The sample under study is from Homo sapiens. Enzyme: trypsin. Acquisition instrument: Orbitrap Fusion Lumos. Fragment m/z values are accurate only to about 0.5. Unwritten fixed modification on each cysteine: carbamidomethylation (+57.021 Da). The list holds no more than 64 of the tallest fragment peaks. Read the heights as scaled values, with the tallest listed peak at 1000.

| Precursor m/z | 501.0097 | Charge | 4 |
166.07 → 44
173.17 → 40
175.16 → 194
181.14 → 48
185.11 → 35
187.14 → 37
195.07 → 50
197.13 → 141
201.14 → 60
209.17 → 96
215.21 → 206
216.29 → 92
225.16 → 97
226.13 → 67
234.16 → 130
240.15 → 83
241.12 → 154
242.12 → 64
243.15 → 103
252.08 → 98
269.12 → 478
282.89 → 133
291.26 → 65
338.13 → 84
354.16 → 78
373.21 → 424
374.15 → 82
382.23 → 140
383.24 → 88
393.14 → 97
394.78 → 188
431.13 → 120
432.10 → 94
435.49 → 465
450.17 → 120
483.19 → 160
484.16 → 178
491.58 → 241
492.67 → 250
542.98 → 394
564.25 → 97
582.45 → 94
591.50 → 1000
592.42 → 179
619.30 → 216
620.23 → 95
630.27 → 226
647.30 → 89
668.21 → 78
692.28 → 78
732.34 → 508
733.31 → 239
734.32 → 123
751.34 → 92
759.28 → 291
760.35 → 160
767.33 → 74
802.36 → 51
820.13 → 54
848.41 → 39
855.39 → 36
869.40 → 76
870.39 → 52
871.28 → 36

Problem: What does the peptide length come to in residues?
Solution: Residue count: 18.

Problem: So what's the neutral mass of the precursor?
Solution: 2000.010 Da, i.e. (m/z − 1.00728) × 4.

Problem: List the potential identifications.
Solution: HAPSGNQQPPVHPPRPER 99%

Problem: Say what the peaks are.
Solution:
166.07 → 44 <n/a>
173.17 → 40 <n/a>
175.16 → 194 <y1>
181.14 → 48 <a2>
185.11 → 35 <n/a>
187.14 → 37 <n/a>
195.07 → 50 <n/a>
197.13 → 141 <b4 2+>
201.14 → 60 <y3 2+>
209.17 → 96 <b2>
215.21 → 206 <n/a>
216.29 → 92 <n/a>
225.16 → 97 <n/a>
226.13 → 67 <n/a>
234.16 → 130 <n/a>
240.15 → 83 <n/a>
241.12 → 154 <n/a>
242.12 → 64 <n/a>
243.15 → 103 <n/a>
252.08 → 98 <n/a>
269.12 → 478 <n/a>
282.89 → 133 <b6 2+>
291.26 → 65 <n/a>
338.13 → 84 <n/a>
354.16 → 78 <n/a>
373.21 → 424 <n/a>
374.15 → 82 <n/a>
382.23 → 140 <n/a>
383.24 → 88 <n/a>
393.14 → 97 <b4>
394.78 → 188 <y10 3+>
431.13 → 120 <n/a>
432.10 → 94 <n/a>
435.49 → 465 <n/a>
450.17 → 120 <n/a>
483.19 → 160 <n/a>
484.16 → 178 <n/a>
491.58 → 241 <n/a>
492.67 → 250 <n/a>
542.98 → 394 <y9 2+>
564.25 → 97 <b6>
582.45 → 94 <n/a>
591.50 → 1000 <y10 2+>
592.42 → 179 <n/a>
619.30 → 216 <n/a>
620.23 → 95 <n/a>
630.27 → 226 <n/a>
647.30 → 89 <n/a>
668.21 → 78 <n/a>
692.28 → 78 <b7>
732.34 → 508 <n/a>
733.31 → 239 <n/a>
734.32 → 123 <n/a>
751.34 → 92 <y6>
759.28 → 291 <n/a>
760.35 → 160 <n/a>
767.33 → 74 <n/a>
802.36 → 51 <b8-H2O>
820.13 → 54 <n/a>
848.41 → 39 <y15 2+>
855.39 → 36 <n/a>
869.40 → 76 <n/a>
870.39 → 52 <n/a>
871.28 → 36 <n/a>

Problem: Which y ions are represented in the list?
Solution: y1, y3, y6, y9, y10 and y15.

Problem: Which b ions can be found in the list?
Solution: b2, b4, b6 and b7.

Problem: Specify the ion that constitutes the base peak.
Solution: m/z 591.50 corresponds to y10 2+, i.e. the last 10 residues (PPVHPPRPER), charge 2+.